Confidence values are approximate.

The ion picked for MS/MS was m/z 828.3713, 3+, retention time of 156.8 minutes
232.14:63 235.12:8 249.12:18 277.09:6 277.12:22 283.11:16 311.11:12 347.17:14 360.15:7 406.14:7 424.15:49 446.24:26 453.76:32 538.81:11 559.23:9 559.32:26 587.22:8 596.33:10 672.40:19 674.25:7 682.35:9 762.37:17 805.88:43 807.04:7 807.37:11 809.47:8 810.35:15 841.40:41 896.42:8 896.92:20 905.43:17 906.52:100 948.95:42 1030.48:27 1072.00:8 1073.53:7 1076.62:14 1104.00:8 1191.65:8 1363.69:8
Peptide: FEM[Oxidation]YSQASC[Carbamidomethyl]GDDGLPHLIVDGR
Posterior probability: 0.99
Modifications: oxidation on M3 and carbamidomethylation on C9; Molecular formula: C105H159N29O37S2; Monoisotopic mass: 2482.0893 Da; Precursor error: +1.1 ppm; Intensity explained: 97%; Cleavages seen: 17 of 21; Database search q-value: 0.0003; Observed mass: 2482.092 Da
Annotation:
232.14 → y2
235.12 → int(PH)
249.12 → a2
277.09 → int(EM[Oxidation])
277.12 → b2
283.11 → int(M[Oxidation]Y-CO)
311.11 → int(M[Oxidation]Y)
347.17 → y3
360.15 → b3-CH4SO
406.14 → b3-H2O
424.15 → b3
446.24 → y4
453.76 → y8²⁺
538.81 → y10²⁺
559.23 → a4
559.32 → y5
587.22 → b4
596.33 → y11²⁺
672.40 → y6
674.25 → b5
682.35 → y13²⁺
762.37 → y14²⁺
805.88 → y15²⁺
807.04 → p-CH4SO³⁺
807.37 → p-CH4SO³⁺ iso1
809.47 → y7
841.40 → y16²⁺
896.42 → y17-H2O²⁺
896.92 → y17-NH3²⁺
905.43 → y17²⁺
906.52 → y8
948.95 → y18²⁺
1030.48 → y19²⁺
1072.00 → y20-CH4SO²⁺
1076.62 → y10
1104.00 → y20²⁺
1191.65 → y11
1363.69 → y13

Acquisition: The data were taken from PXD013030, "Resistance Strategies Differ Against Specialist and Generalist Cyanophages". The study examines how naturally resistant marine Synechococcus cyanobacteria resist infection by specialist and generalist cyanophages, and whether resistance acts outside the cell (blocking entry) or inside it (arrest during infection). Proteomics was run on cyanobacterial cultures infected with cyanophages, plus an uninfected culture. Sample details: organism: Synechococcus; treatment: cyanophage infection. For digestion, trypsin was used. Fragmentation by HCD; spectra measured on Q Exactive.